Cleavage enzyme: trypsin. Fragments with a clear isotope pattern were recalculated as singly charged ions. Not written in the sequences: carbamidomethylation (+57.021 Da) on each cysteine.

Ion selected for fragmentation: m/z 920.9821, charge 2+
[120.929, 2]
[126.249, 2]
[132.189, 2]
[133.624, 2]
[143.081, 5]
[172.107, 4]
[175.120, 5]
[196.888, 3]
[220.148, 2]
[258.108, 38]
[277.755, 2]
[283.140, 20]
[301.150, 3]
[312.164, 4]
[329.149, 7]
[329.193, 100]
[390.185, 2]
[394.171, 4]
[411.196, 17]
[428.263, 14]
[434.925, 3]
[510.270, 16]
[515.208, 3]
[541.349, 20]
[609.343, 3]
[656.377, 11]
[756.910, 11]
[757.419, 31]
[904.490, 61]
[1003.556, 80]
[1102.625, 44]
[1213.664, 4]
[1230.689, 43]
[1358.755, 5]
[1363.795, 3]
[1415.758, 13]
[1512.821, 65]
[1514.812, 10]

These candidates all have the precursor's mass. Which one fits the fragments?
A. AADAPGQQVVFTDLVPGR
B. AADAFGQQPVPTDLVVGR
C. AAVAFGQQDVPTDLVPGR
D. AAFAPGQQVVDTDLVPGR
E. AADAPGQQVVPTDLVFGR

A, i.e. AADAPGQQVVFTDLVPGR. Matched b and y ions stand at 17 for A, 6 for B, 7 for C, 7 for D and 12 for E.

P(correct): 0.99
Annotation:
m/z 175.12: y1
m/z 329.19: y3
m/z 428.26: y4
m/z 541.35: y5
m/z 656.38: y6
m/z 757.42: y7
m/z 904.49: y8
m/z 1003.56: y9
m/z 1102.63: y10
m/z 1230.69: y11
m/z 1358.76: y12
m/z 1415.76: y13
m/z 1512.82: y14
m/z 756.91: y14++
m/z 143.08: b2
m/z 258.11: b3
m/z 329.15: b4
m/z 312.16: y3-NH3
m/z 1213.66: y11-NH3
m/z 301.15: a4
m/z 283.14: int PGQ
m/z 411.20: int PGQQ
m/z 510.27: int PGQQV